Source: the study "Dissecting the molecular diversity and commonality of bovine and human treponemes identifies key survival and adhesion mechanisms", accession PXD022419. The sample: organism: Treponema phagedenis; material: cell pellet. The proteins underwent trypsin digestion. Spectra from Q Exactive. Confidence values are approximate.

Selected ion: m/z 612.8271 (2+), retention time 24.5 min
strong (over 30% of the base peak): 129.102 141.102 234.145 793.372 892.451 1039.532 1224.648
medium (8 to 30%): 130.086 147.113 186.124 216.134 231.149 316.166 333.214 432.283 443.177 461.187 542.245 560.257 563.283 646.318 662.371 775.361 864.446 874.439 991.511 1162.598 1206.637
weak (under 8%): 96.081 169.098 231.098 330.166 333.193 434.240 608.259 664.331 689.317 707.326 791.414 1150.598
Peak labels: {"y1-H2O": 129.102, "y1-NH3": 130.086, "y1": 147.113, "b1": 186.124, "y2-H2O": 216.134, "internal TE": 231.098, "y2": 234.145, "b2-NH3": 316.166, "internal TEV": 330.166, "b2": 333.193, "y3": 333.214, "y4": 432.283, "b3": 434.240, "internal TETE": 461.187, "b4": 563.283, "b5-H2O": 646.318, "y6": 662.371, "b5": 664.331, "b6-H2O": 775.361, "y7": 791.414, "b6": 793.372, "b7-H2O": 874.439, "b8": 991.511, "y9": 1039.532, "prec": 1224.648}
Best hit: [Carbamidomethyl]-KFTETEVVSK
Confidence in the match: tentative
Also possible: K[Carbamidomethyl]FTETEVVSK (tentative)